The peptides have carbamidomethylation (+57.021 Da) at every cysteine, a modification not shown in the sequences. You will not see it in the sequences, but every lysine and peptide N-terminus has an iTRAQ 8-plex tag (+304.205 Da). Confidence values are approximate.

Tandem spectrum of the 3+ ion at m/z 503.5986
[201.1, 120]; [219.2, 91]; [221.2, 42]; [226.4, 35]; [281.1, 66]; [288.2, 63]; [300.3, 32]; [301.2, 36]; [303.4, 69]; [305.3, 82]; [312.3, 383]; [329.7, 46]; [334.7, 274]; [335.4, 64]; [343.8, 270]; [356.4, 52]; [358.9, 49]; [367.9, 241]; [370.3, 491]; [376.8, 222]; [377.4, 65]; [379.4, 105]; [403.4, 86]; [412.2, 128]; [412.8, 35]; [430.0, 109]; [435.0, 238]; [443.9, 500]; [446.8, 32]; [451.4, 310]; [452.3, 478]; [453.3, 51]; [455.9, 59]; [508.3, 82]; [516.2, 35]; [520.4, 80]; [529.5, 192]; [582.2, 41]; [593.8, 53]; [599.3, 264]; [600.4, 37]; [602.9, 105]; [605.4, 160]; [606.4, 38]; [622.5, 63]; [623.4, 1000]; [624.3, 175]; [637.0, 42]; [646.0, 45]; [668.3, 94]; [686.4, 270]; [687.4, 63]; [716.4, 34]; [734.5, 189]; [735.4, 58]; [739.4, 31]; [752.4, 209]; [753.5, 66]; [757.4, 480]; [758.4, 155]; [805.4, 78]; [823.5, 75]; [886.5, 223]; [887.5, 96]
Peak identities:
  312.3 y3++
  343.8 b3++
  367.9 y4-H2O++
  370.3 b4-H2O++
  376.8 y4++
  379.4 b4++
  403.4 y5-H2O++
  412.2 y5++
  443.9 b5++
  451.4 y1
  452.3 b1
  453.3 b1 isotope
  455.9 y6++
  508.3 y2
  529.5 y7++
  599.3 b2
  600.4 b2 isotope
  605.4 y3-H2O
  623.4 y3
  624.3 y3 isotope
  668.3 b3-H2O
  686.4 b3
  687.4 b3 isotope
  734.5 y4-H2O
  739.4 b4-H2O
  752.4 y4
  753.5 y4 isotope
  757.4 b4
  758.4 b4 isotope
  805.4 y5-H2O
  823.5 y5
  886.5 b5
  887.5 b5 isotope
Possible sequences: {"M(ox)FSAEN(deam)GK": "99%"}
Formula: C51[13C]14H105N15[15N]2O21S
Error: -4.1 ppm
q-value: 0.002
Protein: Transaldolase (Taldo1, Q9EQS0)
Protein positions: 330-337
Neutral mass: 1507.774 Da

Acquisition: The material is from Rattus rattus. Sample details: material: INS-1E insulinoma cells; strain: INS-1E. Enzyme used for proteolysis: trypsin. These are CID spectra acquired on LTQ Orbitrap Velos. Expect fragment mass errors of up to 0.5 m/z.